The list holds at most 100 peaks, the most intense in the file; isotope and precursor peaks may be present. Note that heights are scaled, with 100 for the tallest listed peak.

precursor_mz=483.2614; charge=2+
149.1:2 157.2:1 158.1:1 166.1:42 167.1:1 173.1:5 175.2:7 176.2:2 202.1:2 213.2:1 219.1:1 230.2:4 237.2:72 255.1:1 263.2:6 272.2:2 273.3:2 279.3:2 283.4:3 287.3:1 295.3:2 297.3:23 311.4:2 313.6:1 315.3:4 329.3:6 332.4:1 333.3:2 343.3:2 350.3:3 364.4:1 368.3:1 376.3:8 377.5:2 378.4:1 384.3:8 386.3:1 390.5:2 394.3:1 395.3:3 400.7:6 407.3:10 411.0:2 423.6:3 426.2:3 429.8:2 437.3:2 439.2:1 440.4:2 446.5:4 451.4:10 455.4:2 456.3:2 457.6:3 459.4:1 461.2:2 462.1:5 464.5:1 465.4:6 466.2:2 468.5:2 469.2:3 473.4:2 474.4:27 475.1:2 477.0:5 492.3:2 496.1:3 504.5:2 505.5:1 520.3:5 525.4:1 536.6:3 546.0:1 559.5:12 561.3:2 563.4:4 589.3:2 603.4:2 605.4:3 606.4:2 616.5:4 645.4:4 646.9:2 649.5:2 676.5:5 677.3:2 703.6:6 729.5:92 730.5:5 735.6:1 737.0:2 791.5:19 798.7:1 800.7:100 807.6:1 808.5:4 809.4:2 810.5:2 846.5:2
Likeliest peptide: [TMT6plex]-SEIGIAM[Oxidation] (99%)
Calculated mass: 964.5102 Da | Mass error: -2.0 ppm | Share of listed intensity explained: 58% | Bond coverage: 6 of 6 | Protein: Sarcoplasmic/endoplasmic reticulum calcium ATPase 2 (Atp2a2, O55143) | Position in protein: 713-719 | Organism: Mus musculus | Observed mass: 964.508 Da | Residues whose order the peaks leave open: none
Annotation:
- 166.1: y1
- 237.2: y2
- 350.3: y3
- 407.3: y4
- 474.4: parent-H2O²⁺
- 520.3: y5
- 559.5: b3
- 616.5: b4
- 649.5: y6
- 729.5: b5
- 730.5: b5 iso1
- 800.7: b6

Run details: Derived from Mus musculus. Sample conditions: strain: Diversity Outbred; material: heart; mixed in run: 10 mice of ages 6, 12 and 18 months, both sexes. Protease used: trypsin. Mass spectrometer Orbitrap Fusion, fragmentation CID. Fragment tolerance: 0.5 m/z.